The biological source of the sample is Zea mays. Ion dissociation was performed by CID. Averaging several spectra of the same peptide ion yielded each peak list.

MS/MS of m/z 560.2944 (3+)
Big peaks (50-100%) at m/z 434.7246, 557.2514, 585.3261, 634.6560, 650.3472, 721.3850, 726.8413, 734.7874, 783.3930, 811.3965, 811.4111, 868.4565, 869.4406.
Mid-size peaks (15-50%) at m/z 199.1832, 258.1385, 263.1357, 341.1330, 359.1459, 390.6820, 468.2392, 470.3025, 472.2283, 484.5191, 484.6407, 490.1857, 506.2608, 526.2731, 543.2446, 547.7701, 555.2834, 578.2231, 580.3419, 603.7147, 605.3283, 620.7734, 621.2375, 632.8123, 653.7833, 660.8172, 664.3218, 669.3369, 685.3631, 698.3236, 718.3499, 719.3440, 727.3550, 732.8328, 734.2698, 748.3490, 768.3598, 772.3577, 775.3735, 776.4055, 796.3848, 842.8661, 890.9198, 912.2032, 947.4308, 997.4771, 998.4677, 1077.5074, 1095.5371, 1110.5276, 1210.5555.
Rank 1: LLDKDPEFANFLEK
Reliability: secure
Intensity explained: 41% | Bond coverage: 9 of 13 | Order taken from the database: N10-K14
Fragment assignments: 199.1832 (a2); 258.1385 (y2-H2O); 434.7246 (y7++); 470.3025 (b4); 506.2608 (b9-H2O++); 547.7701 (y9++); 585.3261 (b5); 650.3472 (y5); 660.8172 (y11-NH3++); 669.3369 (y11++); 718.3499 (y12-NH3++); 721.3850 (y6); 726.8413 (y12++); 727.3550 (y12++ isotope); 783.3930 (y13++); 811.4111 (b7); 868.4565 (y7); 997.4771 (y8); 998.4677 (y8 isotope); 1077.5074 (y9-NH3)